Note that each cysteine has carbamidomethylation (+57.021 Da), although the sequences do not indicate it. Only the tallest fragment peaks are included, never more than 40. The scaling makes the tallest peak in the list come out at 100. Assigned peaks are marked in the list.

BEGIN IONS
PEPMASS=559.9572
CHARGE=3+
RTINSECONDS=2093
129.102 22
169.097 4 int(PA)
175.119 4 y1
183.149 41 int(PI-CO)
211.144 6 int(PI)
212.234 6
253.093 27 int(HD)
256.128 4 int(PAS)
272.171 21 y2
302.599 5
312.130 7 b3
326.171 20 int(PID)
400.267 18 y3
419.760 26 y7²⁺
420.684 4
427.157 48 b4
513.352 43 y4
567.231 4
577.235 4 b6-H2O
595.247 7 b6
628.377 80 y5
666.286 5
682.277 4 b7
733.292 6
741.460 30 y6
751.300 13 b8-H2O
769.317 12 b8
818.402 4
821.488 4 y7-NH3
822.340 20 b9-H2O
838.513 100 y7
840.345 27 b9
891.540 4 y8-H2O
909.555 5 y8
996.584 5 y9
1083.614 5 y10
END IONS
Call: SSHDPASSAPIDIKPR
Estimated confidence: firm, 99%
Modifications: none
Theoretical neutral mass: 1676.8482 Da
Precursor error: +0.9 ppm
Explained intensity: 92%
Bond coverage: 12 of 15
Source protein: Dihydroxy-acid dehydratase (ilvD, A0ACD4B1S8)
Position in protein: 2-17
Measured neutral mass: 1676.850 Da

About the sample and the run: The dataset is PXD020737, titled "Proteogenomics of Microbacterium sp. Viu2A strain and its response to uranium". Taxon: Microbacterium sp. Experimental condition: strain: Viu2A. The proteins were cleaved with trypsin. Acquired on Q Exactive HF.